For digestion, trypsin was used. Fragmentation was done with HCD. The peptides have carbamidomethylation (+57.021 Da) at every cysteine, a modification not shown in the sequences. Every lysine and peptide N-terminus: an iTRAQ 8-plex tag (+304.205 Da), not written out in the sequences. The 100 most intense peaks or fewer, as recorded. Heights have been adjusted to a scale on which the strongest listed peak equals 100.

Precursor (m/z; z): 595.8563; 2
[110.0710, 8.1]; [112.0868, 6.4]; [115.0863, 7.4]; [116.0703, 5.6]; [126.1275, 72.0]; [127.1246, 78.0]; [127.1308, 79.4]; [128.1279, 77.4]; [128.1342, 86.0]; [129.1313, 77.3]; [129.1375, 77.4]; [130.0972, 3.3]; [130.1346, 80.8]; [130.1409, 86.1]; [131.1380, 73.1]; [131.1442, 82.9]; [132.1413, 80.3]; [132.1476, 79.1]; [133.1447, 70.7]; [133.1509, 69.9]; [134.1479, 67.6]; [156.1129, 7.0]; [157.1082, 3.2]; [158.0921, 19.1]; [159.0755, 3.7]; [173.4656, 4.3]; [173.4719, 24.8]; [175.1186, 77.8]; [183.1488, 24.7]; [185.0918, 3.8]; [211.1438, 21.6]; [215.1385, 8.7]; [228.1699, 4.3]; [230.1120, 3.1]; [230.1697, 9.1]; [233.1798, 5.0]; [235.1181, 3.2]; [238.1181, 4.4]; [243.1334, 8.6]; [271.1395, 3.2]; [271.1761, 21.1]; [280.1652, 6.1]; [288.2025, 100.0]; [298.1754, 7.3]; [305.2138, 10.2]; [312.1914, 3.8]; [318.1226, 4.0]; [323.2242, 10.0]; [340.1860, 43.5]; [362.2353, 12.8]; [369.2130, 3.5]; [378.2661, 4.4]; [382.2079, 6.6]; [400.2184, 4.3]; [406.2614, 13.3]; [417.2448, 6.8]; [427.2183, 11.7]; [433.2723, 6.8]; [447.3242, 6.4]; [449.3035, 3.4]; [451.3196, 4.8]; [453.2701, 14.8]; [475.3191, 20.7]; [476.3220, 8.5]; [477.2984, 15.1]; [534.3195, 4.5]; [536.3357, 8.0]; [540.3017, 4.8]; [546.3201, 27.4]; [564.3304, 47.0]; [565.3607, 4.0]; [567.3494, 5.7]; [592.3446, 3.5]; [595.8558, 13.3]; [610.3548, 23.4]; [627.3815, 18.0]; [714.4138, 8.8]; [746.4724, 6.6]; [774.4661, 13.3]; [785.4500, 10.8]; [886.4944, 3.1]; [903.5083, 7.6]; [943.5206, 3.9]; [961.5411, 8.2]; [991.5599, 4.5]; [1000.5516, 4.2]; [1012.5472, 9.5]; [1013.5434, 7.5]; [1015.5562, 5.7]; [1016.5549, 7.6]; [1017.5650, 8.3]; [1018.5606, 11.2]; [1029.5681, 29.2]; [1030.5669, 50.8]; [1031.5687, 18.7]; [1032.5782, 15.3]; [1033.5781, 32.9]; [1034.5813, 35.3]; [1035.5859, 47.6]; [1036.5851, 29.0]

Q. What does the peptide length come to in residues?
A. A total of 8 residues.

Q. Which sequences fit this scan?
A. {"TASPLELR": "99%"}

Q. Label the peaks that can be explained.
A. 288.2025 = y2+; 175.1186 = y1+; 564.3304 = b3+; 340.1860 = internal PLE; 546.3201 = b3-H2O+; 610.3548 = y5-NH3+; 271.1761 = y2-NH3+; 158.0921 = y1-NH3+; 627.3815 = y5+; 477.2984 = b2+; 453.2701 = internal PLEL; 406.2614 = b1+; 774.4661 = b5+; 595.8558 = prec++; 427.2183 = internal SPLE; 785.4500 = y7+; 305.2138 = whole tag; 714.4138 = y6+; 536.3357 = a3+; 903.5083 = b6+; 298.1754 = internal SPL; 417.2448 = y3+; 746.4724 = a5+; 112.0868 = R-NH3 immonium; 280.1652 = internal SPL-H2O; 378.2661 = a1+; 400.2184 = y3-NH3+; 369.2130 = internal ASPL; 449.3035 = a2+; 157.1082 = y1-H2O+

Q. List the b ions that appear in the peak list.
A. b1, b2, b3, b5 and b6.

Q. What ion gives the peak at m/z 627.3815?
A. At m/z 627.3815 the ion is y5+, which denotes the last 5 residues (PLELR), charge 1+.

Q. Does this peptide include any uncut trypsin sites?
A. None present.